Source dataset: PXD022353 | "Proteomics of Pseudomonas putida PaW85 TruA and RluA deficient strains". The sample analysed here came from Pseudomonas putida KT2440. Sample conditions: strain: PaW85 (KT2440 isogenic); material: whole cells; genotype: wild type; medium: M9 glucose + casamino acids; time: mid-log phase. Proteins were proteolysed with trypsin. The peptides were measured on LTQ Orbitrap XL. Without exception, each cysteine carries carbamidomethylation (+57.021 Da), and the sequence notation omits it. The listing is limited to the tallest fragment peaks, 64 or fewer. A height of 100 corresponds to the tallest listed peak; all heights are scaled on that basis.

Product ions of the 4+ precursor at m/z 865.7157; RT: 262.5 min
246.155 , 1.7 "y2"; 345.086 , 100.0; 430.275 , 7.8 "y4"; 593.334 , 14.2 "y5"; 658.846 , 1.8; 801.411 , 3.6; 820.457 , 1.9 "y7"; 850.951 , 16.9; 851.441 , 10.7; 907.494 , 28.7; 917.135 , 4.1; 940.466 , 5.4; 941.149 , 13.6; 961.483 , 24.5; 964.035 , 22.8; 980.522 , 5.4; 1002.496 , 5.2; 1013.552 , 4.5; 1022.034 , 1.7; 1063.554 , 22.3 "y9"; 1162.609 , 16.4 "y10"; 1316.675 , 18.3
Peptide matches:
1) TKDLLNKLNGMGLSDVLIVSDAVDQNLYLAAR (60%)